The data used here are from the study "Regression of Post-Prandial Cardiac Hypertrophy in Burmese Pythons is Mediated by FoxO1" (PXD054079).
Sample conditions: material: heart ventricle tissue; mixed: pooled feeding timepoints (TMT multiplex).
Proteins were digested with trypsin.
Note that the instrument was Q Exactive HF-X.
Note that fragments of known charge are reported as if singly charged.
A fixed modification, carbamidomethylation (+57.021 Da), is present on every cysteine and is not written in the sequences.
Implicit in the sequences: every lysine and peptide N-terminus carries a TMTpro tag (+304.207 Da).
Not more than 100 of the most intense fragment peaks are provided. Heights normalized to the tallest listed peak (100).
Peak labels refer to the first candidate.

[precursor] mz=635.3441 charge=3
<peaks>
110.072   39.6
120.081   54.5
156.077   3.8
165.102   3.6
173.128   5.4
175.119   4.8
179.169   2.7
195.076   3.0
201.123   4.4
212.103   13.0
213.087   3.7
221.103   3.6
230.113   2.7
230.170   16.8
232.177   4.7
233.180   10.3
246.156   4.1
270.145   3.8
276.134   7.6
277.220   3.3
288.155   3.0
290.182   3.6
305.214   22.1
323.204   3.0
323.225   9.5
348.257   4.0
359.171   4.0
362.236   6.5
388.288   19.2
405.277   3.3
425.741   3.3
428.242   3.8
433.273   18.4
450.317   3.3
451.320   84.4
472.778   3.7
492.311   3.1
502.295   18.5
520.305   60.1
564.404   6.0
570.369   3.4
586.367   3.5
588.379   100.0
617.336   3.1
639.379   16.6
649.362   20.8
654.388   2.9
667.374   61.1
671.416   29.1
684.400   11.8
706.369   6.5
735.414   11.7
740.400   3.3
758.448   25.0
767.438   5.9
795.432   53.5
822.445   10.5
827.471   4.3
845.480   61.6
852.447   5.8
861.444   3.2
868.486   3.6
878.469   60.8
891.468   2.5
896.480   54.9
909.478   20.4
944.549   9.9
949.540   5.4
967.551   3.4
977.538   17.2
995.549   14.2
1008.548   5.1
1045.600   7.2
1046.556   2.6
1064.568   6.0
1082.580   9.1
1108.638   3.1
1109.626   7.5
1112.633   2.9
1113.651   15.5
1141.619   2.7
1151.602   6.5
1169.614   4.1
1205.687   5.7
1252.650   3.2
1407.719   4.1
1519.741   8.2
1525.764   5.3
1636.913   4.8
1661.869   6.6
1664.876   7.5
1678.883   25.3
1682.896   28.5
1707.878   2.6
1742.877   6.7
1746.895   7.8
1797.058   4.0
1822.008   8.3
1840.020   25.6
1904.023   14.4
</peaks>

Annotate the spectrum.
451.32 = y1 +K | 588.38 = y2 +H | 735.41 = y3 +M(ox) | 822.45 = y4 +S | 909.48 = y5 +S | 1008.55 = y6 +V | 362.24 = b1 +G | 433.27 = b2 +A | 520.31 = b3 +S | 667.37 = b4 +F | 795.43 = b5 +Q | 896.48 = b6 +T | 995.55 = b7 +V | 1082.58 = b8 +S | 1169.61 = b9 +S | 570.37 = y2-H2O | 671.42 = y3-CH4SO | 758.45 = y4-CH4SO | 845.48 = y5-CH4SO | 891.47 = y5-H2O | 944.55 = y6-CH4SO | 1045.60 = y7-CH4SO | 1525.76 = y11-NH3 | 502.30 = b3-H2O | 649.36 = b4-H2O | 878.47 = b6-H2O | 977.54 = b7-H2O | 1064.57 = b8-H2O | 1151.60 = b9-H2O | 1252.65 = b10-CH4SO | 405.28 = a2 | 492.31 = a3 | 639.38 = a4 | 767.44 = a5 | 868.49 = a6 | 967.55 = a7 | 1141.62 = a9 | 1904.02 = precursor | 173.13 = int TV-CO | 201.12 = int TV | 212.10 = int QT-H2O | 230.11 = int QT | 270.15 = int TVS-H2O | 276.13 = int FQ | 288.16 = int TVS | 110.07 = imm. H | 120.08 = imm. F | 305.21 = whole tag

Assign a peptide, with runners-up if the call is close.
GASFQTVSSM(ox)HK
Certainty: 99%

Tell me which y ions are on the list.
y1, y2, y3, y4, y5 and y6.